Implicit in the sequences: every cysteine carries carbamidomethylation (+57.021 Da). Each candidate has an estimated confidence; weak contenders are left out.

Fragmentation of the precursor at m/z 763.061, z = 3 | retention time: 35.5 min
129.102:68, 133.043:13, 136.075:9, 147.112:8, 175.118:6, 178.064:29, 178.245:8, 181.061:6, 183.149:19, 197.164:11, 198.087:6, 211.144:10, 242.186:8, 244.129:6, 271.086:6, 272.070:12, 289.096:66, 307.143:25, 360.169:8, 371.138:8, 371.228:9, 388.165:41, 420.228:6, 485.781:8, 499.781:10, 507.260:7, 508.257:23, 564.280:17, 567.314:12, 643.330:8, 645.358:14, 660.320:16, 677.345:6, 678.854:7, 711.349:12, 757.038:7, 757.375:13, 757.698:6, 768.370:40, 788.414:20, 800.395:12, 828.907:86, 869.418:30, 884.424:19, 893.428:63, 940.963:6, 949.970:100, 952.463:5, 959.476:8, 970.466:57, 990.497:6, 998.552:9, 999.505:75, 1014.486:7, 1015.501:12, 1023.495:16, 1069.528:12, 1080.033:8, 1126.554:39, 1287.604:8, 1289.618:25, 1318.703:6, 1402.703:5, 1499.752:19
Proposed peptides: {"KIESSDKPIYGVTTGFGSLCK": "firm"}
Formula: C101H163N25O33S
Intensity explained: 51%
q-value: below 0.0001
Neutral mass: 2286.161 Da
Residues the ladder does not order: S4-D6
Fragment ions: 147.112 y_1 | 307.143 y_2 | 420.228 y_3 | 507.260 y_4 | 564.280 y_5 | 711.349 y_6 | 768.370 y_7 | 869.418 y_8 | 970.466 y_9 | 1069.528 y_10 | 1126.554 y_11 | 1289.618 y_12 | 1402.703 y_13 | 1499.752 y_14 | 1023.495 y_19^2 | 1080.033 y_20^2 | 242.186 b_2 | 371.228 b_3 | 660.320 b_6 | 788.414 b_7 | 998.552 b_9 | 499.781 b_9^2 | 129.102 y_1-H2O | 952.463 y_9-H2O | 949.970 y_18-H2O^2 | 1014.486 y_19-H2O^2 | 183.149 PI-CO internal | 211.144 PI internal | 244.129 DK internal | 133.043 immonium C(cam) | 136.075 immonium Y

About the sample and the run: Material from Prevotella intermedia ATCC 25611 = DSM 20706 was analysed. The sample: strain: ATCC 25611. Protease: trypsin. The data come from Orbitrap Fusion Lumos.